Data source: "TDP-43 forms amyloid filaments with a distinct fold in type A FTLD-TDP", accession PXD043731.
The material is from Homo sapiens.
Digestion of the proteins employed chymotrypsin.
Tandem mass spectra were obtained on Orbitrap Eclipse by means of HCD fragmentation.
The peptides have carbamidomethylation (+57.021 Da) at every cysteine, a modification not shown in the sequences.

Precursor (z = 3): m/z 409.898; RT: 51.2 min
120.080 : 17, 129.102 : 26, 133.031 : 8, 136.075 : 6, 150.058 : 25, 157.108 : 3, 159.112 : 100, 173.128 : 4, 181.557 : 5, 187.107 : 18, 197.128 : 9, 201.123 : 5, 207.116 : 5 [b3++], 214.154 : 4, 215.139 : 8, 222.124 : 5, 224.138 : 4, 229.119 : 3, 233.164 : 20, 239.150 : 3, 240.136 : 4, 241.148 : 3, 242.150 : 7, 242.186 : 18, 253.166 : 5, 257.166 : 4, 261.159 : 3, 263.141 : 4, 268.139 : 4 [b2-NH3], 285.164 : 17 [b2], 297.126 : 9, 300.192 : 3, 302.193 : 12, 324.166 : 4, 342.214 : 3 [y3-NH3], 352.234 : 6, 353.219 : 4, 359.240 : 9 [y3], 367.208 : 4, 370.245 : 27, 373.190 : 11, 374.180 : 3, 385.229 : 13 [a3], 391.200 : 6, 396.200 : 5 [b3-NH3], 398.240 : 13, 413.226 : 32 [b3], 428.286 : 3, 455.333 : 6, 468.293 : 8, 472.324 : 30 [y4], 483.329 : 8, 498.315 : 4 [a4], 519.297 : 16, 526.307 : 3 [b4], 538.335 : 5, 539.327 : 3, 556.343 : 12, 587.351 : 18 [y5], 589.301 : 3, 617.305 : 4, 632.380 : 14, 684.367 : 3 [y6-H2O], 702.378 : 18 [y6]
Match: RQQLDDLRAL
Certainty: confident
Elemental formula: C51H90N18O17
Calculated mass: 1226.6731 Da
Bond coverage: 6 of 9
Species: Homo sapiens
Observed mass: 1226.672 Da